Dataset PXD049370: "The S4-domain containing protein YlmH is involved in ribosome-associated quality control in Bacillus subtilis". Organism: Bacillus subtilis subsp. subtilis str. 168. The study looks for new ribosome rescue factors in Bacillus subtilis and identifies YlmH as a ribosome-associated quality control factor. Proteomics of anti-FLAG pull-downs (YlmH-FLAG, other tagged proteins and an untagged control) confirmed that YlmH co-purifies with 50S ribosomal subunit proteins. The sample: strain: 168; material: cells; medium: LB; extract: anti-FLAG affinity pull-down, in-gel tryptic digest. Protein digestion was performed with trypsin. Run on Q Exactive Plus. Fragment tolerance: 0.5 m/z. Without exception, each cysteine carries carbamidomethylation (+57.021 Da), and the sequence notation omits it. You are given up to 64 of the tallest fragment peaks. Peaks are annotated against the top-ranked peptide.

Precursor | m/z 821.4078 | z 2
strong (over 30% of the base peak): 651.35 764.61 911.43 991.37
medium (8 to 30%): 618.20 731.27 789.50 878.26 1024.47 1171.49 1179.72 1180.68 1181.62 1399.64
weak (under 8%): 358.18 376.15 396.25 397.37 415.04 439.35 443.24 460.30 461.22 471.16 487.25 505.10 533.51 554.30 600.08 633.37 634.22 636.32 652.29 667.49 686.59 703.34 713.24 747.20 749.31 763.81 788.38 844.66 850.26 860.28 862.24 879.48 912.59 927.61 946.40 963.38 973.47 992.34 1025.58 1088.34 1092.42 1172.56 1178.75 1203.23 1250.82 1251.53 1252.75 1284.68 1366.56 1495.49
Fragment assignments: 439.35 (y3 +YEK) | 554.30 (y4 +D) | 651.35 (y5 +P) | 911.43 (y7 +FL) | 1024.47 (y8 +I) | 1171.49 (y9 +M(+15.99)) | 1284.68 (y10 +L) | 1399.64 (y11 +D) | 764.61 (y12^2 +E) | 358.18 (b3 +LED) | 471.16 (b4 +L) | 618.20 (b5 +M(+15.99)) | 731.27 (b6 +I) | 878.26 (b7 +F) | 991.37 (b8 +L) | 1366.56 (b11 +PDY) | 600.08 (b5-18) | 713.24 (b6-18) | 860.28 (b7-18) | 973.47 (b8-18) | 963.38 (a8) | 652.29 (y5+i) | 912.59 (y7+i) | 992.34 (b8+i) | 1025.58 (y8+i) | 1172.56 (y9+i)
Sequence: LEDLM(+15.99)IFLPDYEK (secure)
Chemical formula: C76H116N14O24S
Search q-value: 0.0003
Source protein: Chemotaxis protein CheV (cheV, P37599)
Location: 135-147
Taxon: Bacillus subtilis
Order not fixed by the main ion series: E12-K13